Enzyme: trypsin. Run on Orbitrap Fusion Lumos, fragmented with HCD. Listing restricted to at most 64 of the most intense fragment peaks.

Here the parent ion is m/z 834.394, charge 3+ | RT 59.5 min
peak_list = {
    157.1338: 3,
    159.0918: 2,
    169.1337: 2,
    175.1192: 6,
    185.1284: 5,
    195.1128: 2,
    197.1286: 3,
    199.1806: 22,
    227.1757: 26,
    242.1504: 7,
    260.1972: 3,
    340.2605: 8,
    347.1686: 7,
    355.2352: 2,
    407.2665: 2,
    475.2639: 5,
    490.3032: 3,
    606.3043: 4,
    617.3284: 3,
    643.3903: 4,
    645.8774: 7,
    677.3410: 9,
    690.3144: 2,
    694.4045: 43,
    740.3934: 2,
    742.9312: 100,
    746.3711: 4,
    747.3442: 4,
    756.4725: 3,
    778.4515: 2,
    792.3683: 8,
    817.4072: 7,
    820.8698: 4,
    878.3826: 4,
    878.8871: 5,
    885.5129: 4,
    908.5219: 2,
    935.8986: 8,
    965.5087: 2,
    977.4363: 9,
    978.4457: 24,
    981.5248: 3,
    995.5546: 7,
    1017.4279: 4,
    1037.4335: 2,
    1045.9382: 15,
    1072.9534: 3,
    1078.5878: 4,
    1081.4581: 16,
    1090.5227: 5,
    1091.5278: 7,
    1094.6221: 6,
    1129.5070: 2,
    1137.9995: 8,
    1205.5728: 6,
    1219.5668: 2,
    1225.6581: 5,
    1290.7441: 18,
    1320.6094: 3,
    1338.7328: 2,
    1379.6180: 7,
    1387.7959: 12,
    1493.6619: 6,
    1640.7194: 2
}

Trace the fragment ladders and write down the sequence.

Neutral precursor mass: 2500.160 Da, from m/z 834.394 at charge 3+.

Starting from water plus a proton (19.018), the y series reads from the C-terminus:
y1 175.1192: +156.1014 = R
y3 347.1686: +172.0494 = maybe D + G; order not shown
y4 475.2639: +128.0953 = K
y5 606.3043: +131.0404 = M
y6 677.3410: +71.0367 = A
y7 792.3683: +115.0273 = D
y8 978.4457: +186.0774 = W
y9 1091.5278: +113.0821 = L/I
y10 1205.5728: +114.0450 = N
y? 1379.6180: +174.0452 = perhaps S + S
y? 1493.6619: +114.0439 = N
y? 1640.7194: +147.0575 = F
The gap from the last y ion to the whole peptide (MH+) is 860.45, which corresponds to a gap that this step does not resolve

b series, N-terminal residue first, counted from a proton (1.007):
b2 227.1757: +226.1684 = perhaps L/I + L/I
b3 340.2605: +113.0848 = L/I

Between the cleavages of b 340.2605 and y 1640.7194, by the precursor mass: 521.19 = a gap that this step does not resolve

Sequence with mass gaps: {226.1684}L{521.19}FN{174.0452}NLWDAMK{172.0494}R. Each L may be isoleucine.

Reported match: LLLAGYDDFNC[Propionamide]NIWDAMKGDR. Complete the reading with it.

LL accounts for the 226.1684 gap (calc. 226.168).
AGYDD accounts for the 521.19 gap (calc. 521.176).
C[Propionamide] accounts for the 174.0452 gap (calc. 174.046).
GD accounts for the 172.0494 gap (calc. 172.048).
Total: 2500.152 Da calculated, 2500.160 Da from the precursor.

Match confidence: 90%
Assignments: 157.1338 -> int. LA-CO, 159.0918 -> imm(W), 175.1192 -> y1, 185.1284 -> int. LA, 199.1806 -> a2, 227.1757 -> b2, 242.1504 -> int. LAG, 340.2605 -> b3, 347.1686 -> y3, 355.2352 -> int. LLAG, 475.2639 -> y4, 606.3043 -> y5, 677.3410 -> y6, 690.3144 -> y11++, 792.3683 -> y7, 820.8698 -> y13++, 878.3826 -> y14++, 878.8871 -> y14++ isotope, 935.8986 -> y15++, 978.4457 -> y8, 1017.4279 -> y16++, 1037.4335 -> y17-NH3++, 1045.9382 -> y17++, 1072.9534 -> y18-NH3++, 1081.4581 -> y18++, 1091.5278 -> y9, 1137.9995 -> y19++, 1205.5728 -> y10, 1379.6180 -> y11, 1493.6619 -> y12, 1640.7194 -> y13